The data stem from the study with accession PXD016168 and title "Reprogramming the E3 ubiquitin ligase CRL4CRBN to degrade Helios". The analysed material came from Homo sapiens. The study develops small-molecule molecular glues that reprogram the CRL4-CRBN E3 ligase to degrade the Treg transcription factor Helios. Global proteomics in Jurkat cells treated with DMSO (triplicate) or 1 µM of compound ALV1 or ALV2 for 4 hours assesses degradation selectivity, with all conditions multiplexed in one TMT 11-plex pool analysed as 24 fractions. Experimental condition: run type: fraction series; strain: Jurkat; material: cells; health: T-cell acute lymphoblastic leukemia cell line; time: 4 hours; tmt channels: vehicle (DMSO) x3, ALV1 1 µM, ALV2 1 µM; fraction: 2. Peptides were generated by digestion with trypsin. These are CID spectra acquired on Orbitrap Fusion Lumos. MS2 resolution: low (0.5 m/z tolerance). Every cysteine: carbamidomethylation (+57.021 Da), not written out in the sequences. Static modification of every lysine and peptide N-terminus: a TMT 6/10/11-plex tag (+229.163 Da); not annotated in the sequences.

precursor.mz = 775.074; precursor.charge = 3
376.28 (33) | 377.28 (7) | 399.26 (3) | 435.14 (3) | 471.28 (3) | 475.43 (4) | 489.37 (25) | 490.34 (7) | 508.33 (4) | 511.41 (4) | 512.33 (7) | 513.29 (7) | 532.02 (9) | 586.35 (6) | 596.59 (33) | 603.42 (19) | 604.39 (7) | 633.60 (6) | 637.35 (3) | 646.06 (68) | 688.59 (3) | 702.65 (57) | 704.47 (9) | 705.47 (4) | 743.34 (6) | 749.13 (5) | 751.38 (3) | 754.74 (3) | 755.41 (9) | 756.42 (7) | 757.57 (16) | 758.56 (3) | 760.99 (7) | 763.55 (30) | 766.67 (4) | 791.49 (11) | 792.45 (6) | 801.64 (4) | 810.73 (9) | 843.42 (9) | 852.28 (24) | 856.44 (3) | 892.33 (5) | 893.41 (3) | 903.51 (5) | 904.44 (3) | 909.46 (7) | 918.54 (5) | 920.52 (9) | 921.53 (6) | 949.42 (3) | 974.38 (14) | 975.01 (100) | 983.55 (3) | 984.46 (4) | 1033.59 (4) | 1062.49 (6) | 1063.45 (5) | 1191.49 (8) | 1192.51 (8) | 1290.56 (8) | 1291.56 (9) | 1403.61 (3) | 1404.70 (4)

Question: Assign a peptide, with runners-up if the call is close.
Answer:
* NECMQGLEVIESTNLK [99%]

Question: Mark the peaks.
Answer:
376.28 → y(1)
377.28 → y(1) 13C
489.37 → y(2)
490.34 → y(2) 13C
532.02 → b(7)^2
586.35 → y(3)-NH3
596.59 → b(8)^2
603.42 → y(3)
604.39 → y(3) 13C
646.06 → b(9)^2
702.65 → b(10)^2
704.47 → y(4)
705.47 → y(4) 13C
791.49 → y(5)
792.45 → y(5) 13C
810.73 → b(12)^2
852.28 → b(13)-H2O^2 or b(13)-NH3^2
892.33 → b(5)
893.41 → b(5) 13C
903.51 → y(6)-NH3
904.44 → y(6)-NH3 13C
920.52 → y(6)
921.53 → y(6) 13C
949.42 → b(6)
974.38 → b(15)^2
1033.59 → y(7)
1062.49 → b(7)
1063.45 → b(7) 13C
1191.49 → b(8)
1290.56 → b(9)
1403.61 → b(10)

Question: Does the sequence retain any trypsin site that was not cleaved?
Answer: No site was missed.

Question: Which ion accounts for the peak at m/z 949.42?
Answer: m/z 949.42 corresponds to b(6), i.e. the first 6 residues (NECMQG), charge 1+.

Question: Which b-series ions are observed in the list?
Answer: b5, b6, b7, b8, b9, b10, b12 and b15.

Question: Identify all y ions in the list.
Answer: y1, y2, y3, y4, y5, y6 and y7.